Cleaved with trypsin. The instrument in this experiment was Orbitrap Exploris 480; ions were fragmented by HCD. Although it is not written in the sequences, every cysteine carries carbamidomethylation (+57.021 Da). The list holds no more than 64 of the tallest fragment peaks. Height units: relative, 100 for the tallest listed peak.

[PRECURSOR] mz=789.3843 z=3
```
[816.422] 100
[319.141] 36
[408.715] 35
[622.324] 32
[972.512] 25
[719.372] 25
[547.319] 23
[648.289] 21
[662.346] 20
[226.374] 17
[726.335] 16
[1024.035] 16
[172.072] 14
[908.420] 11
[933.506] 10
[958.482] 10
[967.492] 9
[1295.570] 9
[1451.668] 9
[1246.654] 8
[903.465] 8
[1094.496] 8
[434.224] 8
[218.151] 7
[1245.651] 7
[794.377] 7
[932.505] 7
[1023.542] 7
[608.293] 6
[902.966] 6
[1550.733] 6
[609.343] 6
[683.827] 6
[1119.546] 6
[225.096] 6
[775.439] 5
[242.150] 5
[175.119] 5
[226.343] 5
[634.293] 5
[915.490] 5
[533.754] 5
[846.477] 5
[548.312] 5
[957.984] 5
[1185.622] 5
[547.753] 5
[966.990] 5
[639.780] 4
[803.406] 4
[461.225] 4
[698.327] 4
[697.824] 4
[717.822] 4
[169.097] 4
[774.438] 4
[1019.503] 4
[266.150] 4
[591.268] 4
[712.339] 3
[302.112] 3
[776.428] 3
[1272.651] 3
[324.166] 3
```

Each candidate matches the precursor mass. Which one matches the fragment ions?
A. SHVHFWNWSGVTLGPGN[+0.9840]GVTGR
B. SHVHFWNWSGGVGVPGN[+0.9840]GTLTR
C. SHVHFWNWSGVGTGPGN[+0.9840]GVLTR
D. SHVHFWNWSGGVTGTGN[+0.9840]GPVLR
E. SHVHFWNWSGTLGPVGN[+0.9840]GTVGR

Answer: B
Compare the matched b and y ions: 12 for A, 25 for B, 14 for C, 16 for D and 12 for E.

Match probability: 0.98
Peaks accounted for: 175.119 [y1], 225.096 [b2], 324.166 [b3], 408.715 [y8(2+)], 461.225 [b4], 547.319 [y5], 547.753 [b8(2+)], 591.268 [b9(2+)], 608.293 [b5], 639.780 [b11-NH3(2+)], 648.289 [b11(2+)], 662.346 [y6], 697.824 [b12(2+)], 698.327 [b12(2+) M+1], 717.822 [b13-NH3(2+)], 719.372 [y7], 726.335 [b13(2+)], 794.377 [b6], 816.422 [y8], 908.420 [b7], 915.490 [y9], 972.512 [y10], 1094.496 [b8], 1185.622 [y13], 1272.651 [y14], 1295.570 [b11], 1451.668 [b13], 1550.733 [b14]